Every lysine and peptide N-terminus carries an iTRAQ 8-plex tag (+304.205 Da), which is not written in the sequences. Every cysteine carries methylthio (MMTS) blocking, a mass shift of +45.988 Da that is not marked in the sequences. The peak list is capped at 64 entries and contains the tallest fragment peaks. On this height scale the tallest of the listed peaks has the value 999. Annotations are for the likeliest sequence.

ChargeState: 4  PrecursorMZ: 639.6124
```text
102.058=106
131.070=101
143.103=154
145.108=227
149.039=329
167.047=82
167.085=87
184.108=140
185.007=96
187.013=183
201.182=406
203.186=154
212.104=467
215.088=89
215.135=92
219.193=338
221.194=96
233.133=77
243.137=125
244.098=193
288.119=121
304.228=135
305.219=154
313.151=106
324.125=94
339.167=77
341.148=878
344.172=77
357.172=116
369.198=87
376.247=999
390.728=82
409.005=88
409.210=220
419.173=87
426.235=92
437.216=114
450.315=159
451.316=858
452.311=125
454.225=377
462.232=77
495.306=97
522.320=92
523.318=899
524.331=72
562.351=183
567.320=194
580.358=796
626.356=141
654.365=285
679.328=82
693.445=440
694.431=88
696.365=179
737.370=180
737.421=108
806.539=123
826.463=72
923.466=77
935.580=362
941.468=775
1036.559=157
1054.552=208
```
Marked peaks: 184.108 internal PN-CO | 212.104 internal PN | 288.119 internal TAD | 376.247 b1 | 451.316 y1 | 523.318 b2 | 562.351 y2-H2O | 580.358 y2 | 626.356 a3 | 654.365 b3 | 693.445 y3 | 806.539 y4 | 923.466 b6-H2O | 935.580 y5 | 941.468 b6 | 1036.559 b7-H2O | 1054.552 b7
Best match: AFMTADLPNELIELLEK [99%]
PTMs: only the fixed ones; Calculated mass: 2554.4178 Da; Precursor error: +1.1 ppm; Share of listed intensity explained: 49%; Bond coverage: 10 of 16; Precursor neutral mass: 2554.420 Da; Order not shown by the fragments: T4-D6, P8-I12

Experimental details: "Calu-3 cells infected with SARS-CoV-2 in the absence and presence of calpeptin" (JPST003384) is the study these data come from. Source species: Homo sapiens. Recorded for this sample: strain: Calu-3; material: cells. Proteolysis was carried out with trypsin. Spectrometer: TripleTOF 5600.